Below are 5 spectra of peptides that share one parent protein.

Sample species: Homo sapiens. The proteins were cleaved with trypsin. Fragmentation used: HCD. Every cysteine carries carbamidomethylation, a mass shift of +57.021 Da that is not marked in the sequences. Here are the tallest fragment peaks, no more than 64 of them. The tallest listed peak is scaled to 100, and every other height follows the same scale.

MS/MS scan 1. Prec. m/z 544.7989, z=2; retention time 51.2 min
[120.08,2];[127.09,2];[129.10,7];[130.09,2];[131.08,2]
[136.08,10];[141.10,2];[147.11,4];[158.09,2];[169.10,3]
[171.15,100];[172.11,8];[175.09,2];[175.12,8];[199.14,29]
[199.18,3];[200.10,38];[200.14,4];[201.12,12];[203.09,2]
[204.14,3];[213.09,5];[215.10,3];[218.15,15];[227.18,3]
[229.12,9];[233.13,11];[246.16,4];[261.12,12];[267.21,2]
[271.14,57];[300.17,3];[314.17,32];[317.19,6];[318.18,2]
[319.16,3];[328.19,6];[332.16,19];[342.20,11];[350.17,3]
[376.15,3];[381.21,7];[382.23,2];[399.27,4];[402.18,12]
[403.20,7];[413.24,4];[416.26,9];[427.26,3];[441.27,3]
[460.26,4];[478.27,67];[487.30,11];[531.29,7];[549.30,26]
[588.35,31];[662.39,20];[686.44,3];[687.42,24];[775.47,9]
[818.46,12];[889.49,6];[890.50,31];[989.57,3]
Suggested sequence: [+43.0058]-GVAMVTAVAAR
Assignment confidence: 99%
Annotated peaks: y1 at 175.12, y2 at 246.16, y3 at 317.19, y4 at 416.26, y5 at 487.30, y6 at 588.35, y7 at 687.42, y8 at 818.46, y9 at 889.49, b2 at 200.10, b3 at 271.14, b4 at 402.18, y1-NH3 at 158.09, y3-NH3 at 300.17, a2 at 172.11

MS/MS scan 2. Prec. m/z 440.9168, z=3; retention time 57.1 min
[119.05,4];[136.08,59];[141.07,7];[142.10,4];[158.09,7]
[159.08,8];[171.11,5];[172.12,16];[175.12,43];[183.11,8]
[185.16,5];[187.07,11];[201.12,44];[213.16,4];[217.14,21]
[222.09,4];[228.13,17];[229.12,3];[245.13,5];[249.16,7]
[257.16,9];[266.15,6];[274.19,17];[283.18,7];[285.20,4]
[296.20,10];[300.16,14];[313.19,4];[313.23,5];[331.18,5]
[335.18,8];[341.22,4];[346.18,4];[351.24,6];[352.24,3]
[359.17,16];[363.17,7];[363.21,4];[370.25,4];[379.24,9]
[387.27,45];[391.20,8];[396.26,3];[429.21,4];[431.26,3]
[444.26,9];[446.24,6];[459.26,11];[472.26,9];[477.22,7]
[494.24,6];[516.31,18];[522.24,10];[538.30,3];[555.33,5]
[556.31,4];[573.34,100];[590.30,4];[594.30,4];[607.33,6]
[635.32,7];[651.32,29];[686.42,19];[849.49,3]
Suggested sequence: MIGGLYLGELVR
Assignment confidence: 99%
Annotated peaks: y1 at 175.12, y2 at 274.19, y3 at 387.27, y4 at 516.31, y5 at 573.34, y6 at 686.42, y7 at 849.49, b2 at 245.13, b4 at 359.17, b5 at 472.26, b6 at 635.32, y1-NH3 at 158.09, y2-NH3 at 257.16, y3-NH3 at 370.25, y5-H2O at 555.33, y5-NH3 at 556.31, a2 at 217.14, a4 at 331.18, a5 at 444.26, a6 at 607.33, internal-GE-CO at 159.08, internal-IG at 171.11, internal-LV-CO at 185.16, internal-GE at 187.07, internal-LV at 213.16, internal-IGG at 228.13, internal-LGE at 300.16, internal-IGGL at 341.22, internal-GGLY at 391.20, imm Y at 136.08

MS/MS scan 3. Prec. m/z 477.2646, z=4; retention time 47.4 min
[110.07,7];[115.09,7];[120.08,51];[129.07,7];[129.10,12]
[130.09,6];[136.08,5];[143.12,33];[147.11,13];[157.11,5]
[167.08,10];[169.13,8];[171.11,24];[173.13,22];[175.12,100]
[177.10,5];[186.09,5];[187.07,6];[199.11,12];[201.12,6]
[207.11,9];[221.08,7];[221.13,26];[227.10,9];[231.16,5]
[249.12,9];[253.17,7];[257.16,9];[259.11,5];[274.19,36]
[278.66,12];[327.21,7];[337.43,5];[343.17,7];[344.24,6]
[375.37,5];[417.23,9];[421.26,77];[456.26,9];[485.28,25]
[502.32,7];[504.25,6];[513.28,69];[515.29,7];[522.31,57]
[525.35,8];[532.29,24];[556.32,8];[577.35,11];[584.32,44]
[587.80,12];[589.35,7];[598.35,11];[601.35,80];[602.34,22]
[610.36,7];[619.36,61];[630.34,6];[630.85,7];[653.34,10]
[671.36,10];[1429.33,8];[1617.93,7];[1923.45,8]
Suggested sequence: GLRGEASSLRM[+15.9949]LPTFVR
Assignment confidence: 99%
Annotated peaks: y1 at 175.12, y2 at 274.19, y3 at 421.26, y4 at 522.31, y5 at 619.36, b2 at 171.11, b3 at 327.21, b5 at 513.28, b6 at 584.32, b11^2 at 587.80, y1-H2O at 157.11, y2-NH3 at 257.16, y5-H2O at 601.35, b7-H2O at 653.34, a2 at 143.12, a5 at 485.28, a6 at 556.32, internal-SL-CO at 173.13, internal-GE at 187.07, internal-PT at 199.11, internal-SL at 201.12, internal-TF-CO at 221.13, internal-TF at 249.12, internal-RGE at 343.17, internal-LRM[+15.9949] at 417.23, internal-LRGE at 456.26, imm F at 120.08

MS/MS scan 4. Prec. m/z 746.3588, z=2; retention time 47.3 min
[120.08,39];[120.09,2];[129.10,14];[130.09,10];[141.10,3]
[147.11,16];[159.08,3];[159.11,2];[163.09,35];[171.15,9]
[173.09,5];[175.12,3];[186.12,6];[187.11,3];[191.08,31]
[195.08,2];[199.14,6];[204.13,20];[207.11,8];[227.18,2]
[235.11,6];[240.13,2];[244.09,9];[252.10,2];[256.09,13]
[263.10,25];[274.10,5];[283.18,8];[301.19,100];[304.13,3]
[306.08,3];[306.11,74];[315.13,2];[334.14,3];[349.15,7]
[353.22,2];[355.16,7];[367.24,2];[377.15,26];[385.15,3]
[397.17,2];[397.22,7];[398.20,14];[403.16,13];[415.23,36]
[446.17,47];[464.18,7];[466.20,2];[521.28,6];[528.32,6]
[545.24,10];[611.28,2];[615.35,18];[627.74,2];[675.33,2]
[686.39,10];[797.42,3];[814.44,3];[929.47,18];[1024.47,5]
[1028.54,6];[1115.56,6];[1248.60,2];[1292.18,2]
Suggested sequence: [+43.0058]-FDASVDQASINPGK
Assignment confidence: 99%
Annotated peaks: y1 at 147.11, y2 at 204.13, y3 at 301.19, y4 at 415.23, y5 at 528.32, y6 at 615.35, y7 at 686.39, y8 at 814.44, y9 at 929.47, y10 at 1028.54, b1 at 191.08, b2 at 306.11, b3 at 377.15, b4 at 464.18, y1-H2O at 129.10, y1-NH3 at 130.09, y2-H2O at 186.12, y2-NH3 at 187.11, y3-H2O at 283.18, y4-H2O at 397.22, y4-NH3 at 398.20, y8-NH3 at 797.42, b4-H2O at 446.17, b5-H2O at 545.24, a1 at 163.09, a3 at 349.15, internal-AS at 159.08, internal-DQ at 244.09, internal-DAS-H2O at 256.09, internal-DAS at 274.10, internal-DQA at 315.13, imm F at 120.08

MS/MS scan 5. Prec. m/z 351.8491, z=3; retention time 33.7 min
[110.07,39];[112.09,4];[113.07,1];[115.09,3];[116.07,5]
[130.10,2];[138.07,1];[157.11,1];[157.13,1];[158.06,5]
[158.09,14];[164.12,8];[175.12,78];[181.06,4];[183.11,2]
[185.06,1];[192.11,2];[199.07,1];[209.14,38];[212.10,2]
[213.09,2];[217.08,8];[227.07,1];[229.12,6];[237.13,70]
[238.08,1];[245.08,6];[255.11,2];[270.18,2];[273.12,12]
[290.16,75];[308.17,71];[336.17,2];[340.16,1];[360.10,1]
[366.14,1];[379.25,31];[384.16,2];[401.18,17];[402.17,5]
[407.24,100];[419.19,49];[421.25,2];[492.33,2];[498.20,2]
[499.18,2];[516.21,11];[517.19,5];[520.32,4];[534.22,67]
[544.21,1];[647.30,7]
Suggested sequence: HVAVLDEDR
Assignment confidence: 99%
Annotated peaks: y1 at 175.12, y3 at 419.19, y4 at 534.22, y5 at 647.30, b2 at 237.13, b3 at 308.17, b4 at 407.24, b5 at 520.32, y1-H2O at 157.11, y1-NH3 at 158.09, y2-NH3 at 273.12, y3-H2O at 401.18, y4-H2O at 516.21, y4-NH3 at 517.19, b3-H2O at 290.16, a2 at 209.14, a4 at 379.25, a5 at 492.33, internal-DE-CO at 217.08, internal-DE-H2O at 227.07, internal-LD at 229.12, internal-DE at 245.08, internal-VAV at 270.18, internal-DED at 360.10, imm H at 110.07, imm R-NH3 at 112.09

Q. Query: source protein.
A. Hexokinase-3 (HK3, P52790).

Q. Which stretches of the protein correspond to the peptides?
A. HVAVLDEDR (257-265), MIGGLYLGELVR (309-320), GVAMVTAVAAR (465-475), GLRGEASSLRMLPTFVR (511-527), FDASVDQASINPGK (731-744).

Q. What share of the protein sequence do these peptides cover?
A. 63/923 residues (7%).